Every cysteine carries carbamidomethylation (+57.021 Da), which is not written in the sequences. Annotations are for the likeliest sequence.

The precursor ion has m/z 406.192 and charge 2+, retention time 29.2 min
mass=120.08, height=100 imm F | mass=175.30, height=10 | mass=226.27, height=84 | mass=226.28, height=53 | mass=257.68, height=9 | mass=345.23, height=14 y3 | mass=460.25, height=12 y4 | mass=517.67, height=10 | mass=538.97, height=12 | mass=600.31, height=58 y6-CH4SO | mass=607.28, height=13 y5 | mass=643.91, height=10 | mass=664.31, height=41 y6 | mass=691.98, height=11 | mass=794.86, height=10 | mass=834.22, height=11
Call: FGM[Oxidation]DAVR
Confidence: firm, 99%
Molecular formula: C34H54N10O11S | Monoisotopic mass: 810.3694 Da | Intensity explained: 52% | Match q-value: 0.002 | Protein: Uncharacterized protein (CHLRE_06g258700v5, A0A2K3DMK8) | Protein positions: 420-426 | Organism: Chlamydomonas reinhardtii | Measured neutral mass: 810.369 Da

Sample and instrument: Species in the dataset: Synechocystis sp. PCC 6803 and Chlamydomonas reinhardtii. Conditions of this sample: extract: co-immunoprecipitation eluate, in-gel trypsin digest. Digested with trypsin. Fragmentation used: HCD.